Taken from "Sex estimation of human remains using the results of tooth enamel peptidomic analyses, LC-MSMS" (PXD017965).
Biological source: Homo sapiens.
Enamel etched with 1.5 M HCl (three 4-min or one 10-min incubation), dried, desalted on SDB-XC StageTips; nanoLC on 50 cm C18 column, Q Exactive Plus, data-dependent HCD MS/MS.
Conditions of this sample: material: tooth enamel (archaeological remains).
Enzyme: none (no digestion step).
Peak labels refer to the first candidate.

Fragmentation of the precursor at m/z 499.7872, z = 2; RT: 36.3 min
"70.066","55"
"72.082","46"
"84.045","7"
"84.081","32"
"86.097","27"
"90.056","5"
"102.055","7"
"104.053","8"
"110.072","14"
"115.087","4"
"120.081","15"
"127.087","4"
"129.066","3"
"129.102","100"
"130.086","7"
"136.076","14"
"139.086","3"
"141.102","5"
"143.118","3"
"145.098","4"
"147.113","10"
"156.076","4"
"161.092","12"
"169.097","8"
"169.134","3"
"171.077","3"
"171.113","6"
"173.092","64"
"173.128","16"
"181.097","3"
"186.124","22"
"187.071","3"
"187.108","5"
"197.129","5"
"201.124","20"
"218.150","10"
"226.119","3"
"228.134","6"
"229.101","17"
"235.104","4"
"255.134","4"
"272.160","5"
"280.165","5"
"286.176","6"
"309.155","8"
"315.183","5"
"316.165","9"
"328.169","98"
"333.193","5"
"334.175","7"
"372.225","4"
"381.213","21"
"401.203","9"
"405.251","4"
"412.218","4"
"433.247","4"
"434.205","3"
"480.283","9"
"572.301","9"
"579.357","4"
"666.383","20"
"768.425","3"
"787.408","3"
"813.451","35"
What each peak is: 147.11 = y1, 218.15 = y2, 381.21 = y3, 480.28 = y4, 666.38 = y6, 813.45 = y7, 186.12 = b2, 333.19 = b3, 129.10 = y1-H2O, 130.09 = y1-NH3, 201.12 = y2-NH3, 169.10 = b2-NH3, 315.18 = b3-H2O, 316.17 = b3-NH3, 286.18 = int(SVV), 334.18 = int(FSV), 433.25 = int(FSVV), 72.08 = imm V, 84.08 = imm K-NH3, 120.08 = imm F, 136.08 = imm Y
First choice: GKFSVVYAK
Assignment confidence: 0.99
Mods: none | Formula: C48H75N11O12 | Matched intensity: 46% | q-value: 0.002 | Source protein: Alpha-2-HS-glycoprotein (AHSG, P02765) | Location: 123-131 | Taxon: Homo sapiens | Observed mass: 997.560 Da